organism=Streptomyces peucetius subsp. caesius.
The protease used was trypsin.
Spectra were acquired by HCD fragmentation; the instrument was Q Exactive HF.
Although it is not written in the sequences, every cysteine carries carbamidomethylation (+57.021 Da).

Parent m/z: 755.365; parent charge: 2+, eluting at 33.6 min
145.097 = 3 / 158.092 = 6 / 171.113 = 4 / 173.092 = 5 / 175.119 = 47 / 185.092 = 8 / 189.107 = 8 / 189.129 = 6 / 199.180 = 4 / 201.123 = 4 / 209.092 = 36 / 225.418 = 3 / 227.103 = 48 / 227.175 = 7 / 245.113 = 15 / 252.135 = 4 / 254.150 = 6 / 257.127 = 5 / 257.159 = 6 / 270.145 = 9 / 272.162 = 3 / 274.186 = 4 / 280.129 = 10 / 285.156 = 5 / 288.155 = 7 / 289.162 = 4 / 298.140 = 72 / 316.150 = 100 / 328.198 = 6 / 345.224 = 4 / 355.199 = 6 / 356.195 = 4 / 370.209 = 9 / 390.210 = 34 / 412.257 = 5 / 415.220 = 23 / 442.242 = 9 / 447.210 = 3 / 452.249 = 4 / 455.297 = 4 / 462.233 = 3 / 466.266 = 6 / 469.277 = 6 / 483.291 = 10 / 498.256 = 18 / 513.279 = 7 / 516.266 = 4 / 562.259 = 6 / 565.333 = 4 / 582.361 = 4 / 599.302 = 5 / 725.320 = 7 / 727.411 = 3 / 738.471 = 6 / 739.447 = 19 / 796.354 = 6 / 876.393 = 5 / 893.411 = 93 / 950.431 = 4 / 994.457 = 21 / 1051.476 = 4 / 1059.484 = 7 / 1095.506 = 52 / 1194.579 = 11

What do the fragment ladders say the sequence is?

Precursor: m/z 755.365; charge: 2+; neutral mass: 1508.715 Da.

Stepping through the y ions from the C-terminus, beginning from water plus a proton (19.018):
y1 175.119: +156.101 = R
y ion 289.162: +114.043 = maybe N, or G + G
y ion 390.210: +101.048 = T
y ion 562.259: +172.049 = a gap that could be D + G
y ion 725.320: +163.061 = Y
y ion 796.354: +71.034 = A
y ion 893.411: +97.057 = P
y ion 994.457: +101.046 = T
y ion 1095.506: +101.049 = T
y ion 1194.579: +99.073 = V
Step from the last y ion to MH+: 315.14 = an unread stretch

In the b series, reading runs from the N-terminus and begins at a proton (1.007):
b2 245.113: +244.106 = a gap that could be F + P, or L/I + M, or M(+15.99) + P
b3 316.150: +71.037 = A
b4 415.220: +99.070 = V
b5 516.266: +101.046 = T

Sequence with mass gaps: <gap 244.106>AVTTPAY<gap 172.049>T<gap 114.043>R.

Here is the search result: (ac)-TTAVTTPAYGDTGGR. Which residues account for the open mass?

- (ac)-TT: calculated 244.106, observed 244.106
- GD: calculated 172.048, observed 172.049
- GG: calculated 114.043, observed 114.043
Whole peptide: calculated 1508.711 Da, measured 1508.715.

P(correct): 0.99
Labelled peaks: 145.097 internal TA-CO | 158.092 y1-NH3 | 171.113 internal AV | 173.092 internal TA | 175.119 y1 | 201.123 internal VT | 227.103 b2-H2O | 245.113 b2 | 252.135 internal TPA-H2O | 254.150 internal TAV-H2O | 270.145 internal TPA | 272.162 internal TAV | 288.155 a3 | 289.162 y3 | 298.140 b3-H2O | 316.150 b3 | 390.210 y4 | 415.220 b4 | 447.210 y9 2+ | 498.256 b5-H2O | 516.266 b5 | 562.259 y6 | 599.302 b6-H2O | 725.320 y7 | 796.354 y8 | 876.393 y9-NH3 | 893.411 y9 | 994.457 y10 | 1095.506 y11 | 1194.579 y12